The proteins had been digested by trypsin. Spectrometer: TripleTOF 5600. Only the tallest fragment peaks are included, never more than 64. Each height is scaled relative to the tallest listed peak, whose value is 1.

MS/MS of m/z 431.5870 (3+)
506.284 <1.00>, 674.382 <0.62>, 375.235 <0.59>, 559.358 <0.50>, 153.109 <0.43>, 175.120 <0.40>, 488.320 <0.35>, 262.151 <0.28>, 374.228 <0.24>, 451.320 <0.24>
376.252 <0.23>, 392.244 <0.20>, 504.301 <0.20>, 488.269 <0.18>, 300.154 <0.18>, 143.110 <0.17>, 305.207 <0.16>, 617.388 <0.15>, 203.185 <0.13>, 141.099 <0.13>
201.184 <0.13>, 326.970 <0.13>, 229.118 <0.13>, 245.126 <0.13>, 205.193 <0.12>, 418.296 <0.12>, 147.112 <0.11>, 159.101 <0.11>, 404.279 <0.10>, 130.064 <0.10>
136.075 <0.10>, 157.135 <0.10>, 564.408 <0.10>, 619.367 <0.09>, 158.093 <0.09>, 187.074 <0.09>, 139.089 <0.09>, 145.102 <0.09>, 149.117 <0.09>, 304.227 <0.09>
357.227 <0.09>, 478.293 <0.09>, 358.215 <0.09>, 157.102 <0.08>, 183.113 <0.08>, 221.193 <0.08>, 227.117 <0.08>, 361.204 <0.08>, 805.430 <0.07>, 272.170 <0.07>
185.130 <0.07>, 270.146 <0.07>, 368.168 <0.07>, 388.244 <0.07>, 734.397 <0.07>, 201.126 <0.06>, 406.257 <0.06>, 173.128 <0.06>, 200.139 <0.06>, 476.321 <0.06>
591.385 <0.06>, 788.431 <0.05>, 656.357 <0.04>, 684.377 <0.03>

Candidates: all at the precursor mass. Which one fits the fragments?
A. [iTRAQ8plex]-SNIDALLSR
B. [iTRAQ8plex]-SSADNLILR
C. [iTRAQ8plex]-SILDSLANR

A. The number of matched b and y ions is 11 for A, 2 for B and 3 for C.

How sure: near certain
Marked peaks: {"158.093": "y1-NH3", "175.120": "y1", "185.130": "int AL", "229.118": "int ID", "245.126": "y2-NH3", "262.151": "y2", "300.154": "int IDA", "357.227": "y3-H2O", "358.215": "y3-NH3", "375.235": "y3", "392.244": "b1", "478.293": "a2", "488.269": "b2-H2O", "488.320": "y4", "506.284": "b2", "559.358": "y5", "591.385": "a3", "619.367": "b3", "674.382": "y6", "734.397": "b4", "805.430": "b5"}